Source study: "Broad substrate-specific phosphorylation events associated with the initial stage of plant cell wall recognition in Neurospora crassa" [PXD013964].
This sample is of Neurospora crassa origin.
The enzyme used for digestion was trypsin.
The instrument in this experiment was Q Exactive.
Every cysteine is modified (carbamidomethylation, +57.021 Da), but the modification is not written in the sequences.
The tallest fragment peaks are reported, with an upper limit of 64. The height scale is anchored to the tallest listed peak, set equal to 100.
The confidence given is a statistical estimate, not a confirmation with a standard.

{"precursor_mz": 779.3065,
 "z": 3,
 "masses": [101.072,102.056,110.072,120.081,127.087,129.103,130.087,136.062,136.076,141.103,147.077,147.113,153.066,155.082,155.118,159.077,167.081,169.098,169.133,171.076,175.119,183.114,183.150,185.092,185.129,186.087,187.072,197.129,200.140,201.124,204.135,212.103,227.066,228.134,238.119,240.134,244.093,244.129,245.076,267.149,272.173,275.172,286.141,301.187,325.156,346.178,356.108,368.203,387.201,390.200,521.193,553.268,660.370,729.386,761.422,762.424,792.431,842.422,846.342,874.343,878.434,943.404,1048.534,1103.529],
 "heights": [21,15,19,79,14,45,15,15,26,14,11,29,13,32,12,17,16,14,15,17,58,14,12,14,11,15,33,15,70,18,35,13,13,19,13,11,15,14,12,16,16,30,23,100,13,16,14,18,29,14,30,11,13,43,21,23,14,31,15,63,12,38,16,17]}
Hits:
1. GEVFFDQDDEIPS[Phospho]EEEDAGK (confidence 90%)
Mods: phosphorylation on S13
Elemental formula: C96H139N22O44P
Monoisotopic mass: 2334.9053 Da
Precursor mass error: -3.3 ppm
Matched intensity: 30%
Cleavages seen: 7 of 19
Species: Neurospora crassa
Measured neutral mass: 2334.898 Da
Fragment assignments: 120.081 is imm(F), 129.103 is y1-H2O, 943.404 is y9-H3PO4, 204.135 is y2, 187.072 is b2, 521.193 is y9(2+), 275.172 is y3, 147.113 is y1, 286.141 is b3, 101.072 is imm(Q), 159.077 is a2, 102.056 is imm(E), 130.087 is y1-NH3, 244.093 is internal-DAG, 390.200 is y4